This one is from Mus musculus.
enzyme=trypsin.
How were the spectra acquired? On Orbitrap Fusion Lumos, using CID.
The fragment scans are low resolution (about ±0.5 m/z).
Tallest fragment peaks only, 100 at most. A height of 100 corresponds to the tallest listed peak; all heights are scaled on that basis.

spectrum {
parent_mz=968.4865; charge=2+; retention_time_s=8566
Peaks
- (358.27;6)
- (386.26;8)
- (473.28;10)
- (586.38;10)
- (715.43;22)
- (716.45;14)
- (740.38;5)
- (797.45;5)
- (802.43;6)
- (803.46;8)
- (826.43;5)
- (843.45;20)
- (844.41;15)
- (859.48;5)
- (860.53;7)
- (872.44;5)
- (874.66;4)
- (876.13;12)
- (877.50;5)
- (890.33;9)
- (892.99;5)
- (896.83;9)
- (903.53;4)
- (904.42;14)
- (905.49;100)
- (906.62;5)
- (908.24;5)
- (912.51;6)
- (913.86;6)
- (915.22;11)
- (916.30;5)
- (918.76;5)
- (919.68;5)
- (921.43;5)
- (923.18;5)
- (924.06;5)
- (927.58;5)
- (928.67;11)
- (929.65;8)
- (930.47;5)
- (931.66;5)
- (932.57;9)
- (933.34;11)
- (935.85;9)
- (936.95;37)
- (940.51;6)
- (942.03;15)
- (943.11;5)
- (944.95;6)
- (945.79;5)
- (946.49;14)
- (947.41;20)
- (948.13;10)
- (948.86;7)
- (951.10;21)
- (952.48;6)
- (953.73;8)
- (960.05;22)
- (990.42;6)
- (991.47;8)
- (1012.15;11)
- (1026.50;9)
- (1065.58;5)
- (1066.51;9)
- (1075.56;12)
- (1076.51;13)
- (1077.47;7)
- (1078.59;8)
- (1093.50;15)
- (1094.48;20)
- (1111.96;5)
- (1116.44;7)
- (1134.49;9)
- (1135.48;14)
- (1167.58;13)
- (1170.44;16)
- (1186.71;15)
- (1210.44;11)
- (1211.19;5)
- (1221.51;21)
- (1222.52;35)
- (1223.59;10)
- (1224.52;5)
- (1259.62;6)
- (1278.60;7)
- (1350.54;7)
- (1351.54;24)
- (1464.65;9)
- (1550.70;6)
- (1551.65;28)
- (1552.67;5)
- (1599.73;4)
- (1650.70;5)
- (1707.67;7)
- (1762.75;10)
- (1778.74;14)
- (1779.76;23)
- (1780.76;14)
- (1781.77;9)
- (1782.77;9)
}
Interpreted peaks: 358.27 a2 | 386.26 b2 | 473.28 b3 | 586.38 b4 | 715.43 b5 | 802.43 b6 | 826.43 y7-NH3 | 843.45 y7 | 859.48 b7 | 946.49 b8 | 990.42 y8 | 1065.58 a9 | 1075.56 b9-H2O | 1093.50 b9 | 1116.44 y10-H2O | 1134.49 y10 | 1221.51 y11 | 1259.62 b11-H2O | 1350.54 y12 | 1550.70 y14
Shortlist:
* (tmt)-GVSLESGSFPSYSAYR (firm)
Modified residues: a TMT 6/10/11-plex tag on the N-terminus
Molecular formula: C84[13C]4H131N20[15N]O28
Calculated monoisotopic mass: 1934.9577 Da
Precursor error: +0.4 ppm
Backbone bonds with an ion: 8 of 15
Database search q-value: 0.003
Source protein: Collagen alpha-1(XII) chain (Col12a1, Q60847)
Residues: 2541-2556
Observed mass: 1934.958 Da
Order not shown by the fragments: G1-V2, P10-R16